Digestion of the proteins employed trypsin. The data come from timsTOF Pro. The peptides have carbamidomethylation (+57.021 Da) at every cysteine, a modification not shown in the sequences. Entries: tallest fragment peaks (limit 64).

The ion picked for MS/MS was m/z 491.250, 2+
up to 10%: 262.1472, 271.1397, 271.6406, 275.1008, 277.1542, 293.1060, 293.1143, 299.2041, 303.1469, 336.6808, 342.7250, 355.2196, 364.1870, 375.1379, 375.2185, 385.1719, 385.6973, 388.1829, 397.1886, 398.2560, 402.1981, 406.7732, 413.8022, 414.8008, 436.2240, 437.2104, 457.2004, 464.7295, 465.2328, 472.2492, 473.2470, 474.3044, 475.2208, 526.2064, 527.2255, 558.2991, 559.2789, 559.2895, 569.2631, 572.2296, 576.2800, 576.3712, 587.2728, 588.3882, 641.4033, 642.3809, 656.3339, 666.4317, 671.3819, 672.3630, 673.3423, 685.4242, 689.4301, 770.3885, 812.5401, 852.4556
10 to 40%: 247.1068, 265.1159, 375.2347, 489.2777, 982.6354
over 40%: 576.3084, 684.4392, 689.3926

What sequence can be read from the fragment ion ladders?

Converting the precursor at m/z 491.250 (2+) to neutral mass gives 980.485 Da.

y ladder, read from the C-terminal end, beginning with water plus a proton (19.018):
y2 262.1472: +243.1294 = a gap, perhaps D + K, or R + S
y3 375.2347: +113.0875 = L/I
y4 489.2777: +114.0430 = N
y5 576.3084: +87.0307 = S
y6 689.3926: +113.0842 = L/I
y7 852.4556: +163.0630 = Y
Taking the last y ion from MH+ leaves 129.04 = E

What the steps support is EYLSNL<243.1294>; they leave the rest open. I and L are not distinguished.

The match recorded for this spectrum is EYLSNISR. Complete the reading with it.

243.1294: SR, 243.133 by calculation
Total: 980.493 Da calculated, 980.485 Da from the precursor.

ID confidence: confident
Fragment ions: 262.1472 y2, 375.2347 y3, 489.2777 y4, 576.3084 y5, 689.3926 y6, 852.4556 y7, 293.1143 b2, 472.2492 y4-NH3, 558.2991 y5-H2O, 559.2789 y5-NH3, 671.3819 y6-H2O, 672.3630 y6-NH3, 275.1008 b2-H2O, 388.1829 b3-H2O, 475.2208 b4-H2O, 265.1159 a2, 277.1542 internal YL, 364.1870 internal YLS, 402.1981 internal SNIS